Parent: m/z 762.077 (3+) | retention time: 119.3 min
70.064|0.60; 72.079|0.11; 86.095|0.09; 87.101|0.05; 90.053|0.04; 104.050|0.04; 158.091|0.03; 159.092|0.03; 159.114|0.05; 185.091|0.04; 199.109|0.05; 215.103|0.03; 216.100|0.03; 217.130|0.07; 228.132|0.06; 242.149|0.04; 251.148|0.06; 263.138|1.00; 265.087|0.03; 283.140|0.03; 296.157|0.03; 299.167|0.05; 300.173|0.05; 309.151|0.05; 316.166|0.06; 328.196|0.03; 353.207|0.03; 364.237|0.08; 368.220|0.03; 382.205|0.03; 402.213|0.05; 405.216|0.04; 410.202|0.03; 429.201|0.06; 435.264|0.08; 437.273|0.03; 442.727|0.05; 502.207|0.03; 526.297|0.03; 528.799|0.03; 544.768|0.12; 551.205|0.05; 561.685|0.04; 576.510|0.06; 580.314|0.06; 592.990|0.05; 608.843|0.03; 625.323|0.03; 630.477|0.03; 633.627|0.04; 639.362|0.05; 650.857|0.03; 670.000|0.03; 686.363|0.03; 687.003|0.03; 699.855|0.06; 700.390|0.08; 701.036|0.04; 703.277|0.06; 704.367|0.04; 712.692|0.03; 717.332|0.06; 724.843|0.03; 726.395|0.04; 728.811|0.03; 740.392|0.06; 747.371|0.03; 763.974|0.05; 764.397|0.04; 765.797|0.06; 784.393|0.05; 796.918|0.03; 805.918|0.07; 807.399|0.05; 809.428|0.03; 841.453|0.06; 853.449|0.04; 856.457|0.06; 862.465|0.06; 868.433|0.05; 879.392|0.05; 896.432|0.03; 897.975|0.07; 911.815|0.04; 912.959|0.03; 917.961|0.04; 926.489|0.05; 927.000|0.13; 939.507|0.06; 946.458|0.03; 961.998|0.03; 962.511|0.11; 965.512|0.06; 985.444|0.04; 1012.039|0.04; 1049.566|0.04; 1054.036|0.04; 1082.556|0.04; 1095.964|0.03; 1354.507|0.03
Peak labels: 263.138 is y2; 70.064 is Imm-P; 72.079 is Imm-V; 86.095 is Imm-L/I; 435.264 is b4; 364.237 is b3; 897.975 is b18(2+); 805.918 is b16(2+); 862.465 is b17(2+); 228.132 is int(NL); 251.148 is b2; 316.166 is int(PFA); 926.489 is b19(2+); 442.727 is b9(2+); 199.109 is int(PT); 639.362 is b6; 917.961 is b19-17(2+); 1082.556 is b11; 726.395 is b7; 242.149 is int(IAG); 405.216 is b8-18(2+); 853.449 is b17-18(2+); 796.918 is b16-18(2+); 961.998 is b20(2+); 296.157 is int(PTP); 809.428 is b8-18
Assignment: LHIAGFSTGPTPFAVNLAGAVPF
Conf.: confident
Mods: none
Elemental formula: C109H162N26O28
Theoretical neutral mass: 2283.2052 Da
Share of listed intensity explained: 47%
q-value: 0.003
Observed mass: 2283.209 Da
Peptide ends: one end was not made by the enzyme
Order not fixed by the main ion series: L1-H2, G5-F6, T8-G9, P10-T11, P12-N16, P22-F23

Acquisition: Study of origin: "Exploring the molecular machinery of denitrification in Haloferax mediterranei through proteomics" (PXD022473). The sample was obtained from Haloferax mediterranei ATCC 33500. Experimental condition: strain: R-4 (ATCC 33500); material: membrane fraction (detergent micelles); genotype: wild type; treatment: anaerobic with 50 mM nitrate (denitrifying); time: 6 days anaerobic incubation; medium: 20% salt water with 0.5% yeast extract; extract: Triton X-100 solubilised membrane proteins; method: reversed-phase peptide LC, positive ESI QTOF, Auto MS/MS. Digested with trypsin. How were the ions fragmented? By CID.